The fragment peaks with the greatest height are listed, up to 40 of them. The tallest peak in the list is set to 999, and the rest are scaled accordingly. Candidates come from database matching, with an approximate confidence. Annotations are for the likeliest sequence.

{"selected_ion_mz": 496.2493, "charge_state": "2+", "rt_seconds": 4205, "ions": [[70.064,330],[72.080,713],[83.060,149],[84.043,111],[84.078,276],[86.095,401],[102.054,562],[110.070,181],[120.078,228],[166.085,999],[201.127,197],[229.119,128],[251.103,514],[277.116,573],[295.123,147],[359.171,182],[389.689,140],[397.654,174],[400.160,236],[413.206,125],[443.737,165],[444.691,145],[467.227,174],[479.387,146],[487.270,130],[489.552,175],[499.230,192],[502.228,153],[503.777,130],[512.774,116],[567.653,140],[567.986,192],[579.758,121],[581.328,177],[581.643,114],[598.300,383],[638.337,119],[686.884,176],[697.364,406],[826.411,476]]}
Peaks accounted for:
166.085 → y1
295.123 → y2
400.160 → b3
499.230 → b4
598.300 → b5
697.364 → b6
826.411 → b7
277.116 → y2-H2O
229.119 → internal VE
72.080 → imm. V
84.043 → imm. E-H2O
102.054 → imm. E
110.070 → imm. H
120.078 → imm. F
Matches:
- HDFVVVEF	confident
Modifications: none
Precursor mass error: +3.0 ppm
Backbone bonds with an ion: 5 of 7
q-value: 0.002
Protein match: Protein disulfide-isomerase (L484_013361, W9R743)
Location: 46-53
Precursor neutral mass: 990.484 Da
Specificity: one end was not made by the enzyme

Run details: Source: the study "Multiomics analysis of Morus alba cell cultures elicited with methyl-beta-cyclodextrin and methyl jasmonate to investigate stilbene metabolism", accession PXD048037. Sample organism: Morus alba. Sample conditions: material: suspension culture cells; extract: total protein, phenol extraction, tryptic digest; time: 72 h. The proteins were cleaved with trypsin. Measured on 6550 iFunnel Q-TOF LC/MS (CID).